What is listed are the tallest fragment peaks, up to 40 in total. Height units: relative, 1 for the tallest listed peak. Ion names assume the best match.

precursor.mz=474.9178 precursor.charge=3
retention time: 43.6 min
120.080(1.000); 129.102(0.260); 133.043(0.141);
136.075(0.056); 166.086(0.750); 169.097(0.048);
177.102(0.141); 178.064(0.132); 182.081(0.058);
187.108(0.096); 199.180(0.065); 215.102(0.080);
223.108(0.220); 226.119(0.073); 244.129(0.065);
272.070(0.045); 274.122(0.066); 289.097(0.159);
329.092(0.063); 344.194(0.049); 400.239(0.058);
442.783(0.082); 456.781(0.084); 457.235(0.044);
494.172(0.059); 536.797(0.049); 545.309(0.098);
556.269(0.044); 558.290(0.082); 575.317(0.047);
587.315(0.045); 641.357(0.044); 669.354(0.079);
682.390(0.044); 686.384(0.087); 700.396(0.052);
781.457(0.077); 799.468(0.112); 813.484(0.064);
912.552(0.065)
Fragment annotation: y1 166.09 | y2 223.11 | b2 215.10 | b4 457.24 | b5 558.29 | b6 686.38 | b7 799.47 | b7(2+) 400.24 | b8 912.55 | b8(2+) 456.78 | b9(2+) 536.80 | y4-NH3 494.17 | b6-NH3 669.35 | b7-H2O 781.46 | a2 187.11 | internal DK 244.13 | internal IC(cam) 274.12 | internal C(cam)Q 289.10 | internal KNT 344.19 | imm. F 120.08 | imm. C(cam) 133.04
Sequences that fit:
#1 VDKNTKIIC(cam)QGF | 99%
Modified residues: carbamidomethylation on C9
Formula: C62H103N17O19S
Theoretical neutral mass: 1421.7337 Da
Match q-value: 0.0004
Protein's organism: Homo sapiens
Order taken from the database: V1-D2, K3-N4

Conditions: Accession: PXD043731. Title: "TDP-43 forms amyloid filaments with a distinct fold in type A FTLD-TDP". Sampled organism(s): Homo sapiens. The study determines cryo-EM structures of assembled TDP-43 filaments from prefrontal cortex of individuals with type A FTLD-TDP. Mass spectrometry of the sarkosyl-insoluble, pronase-treated filament fraction was used to identify post-translational modifications of assembled TDP-43. The two runs are STAGE-tip fractions of chymotryptic digests; there is no control group. The peptides come from proteins digested with chymotrypsin. The mass spectrometer used was Orbitrap Eclipse, with HCD as the fragmentation method.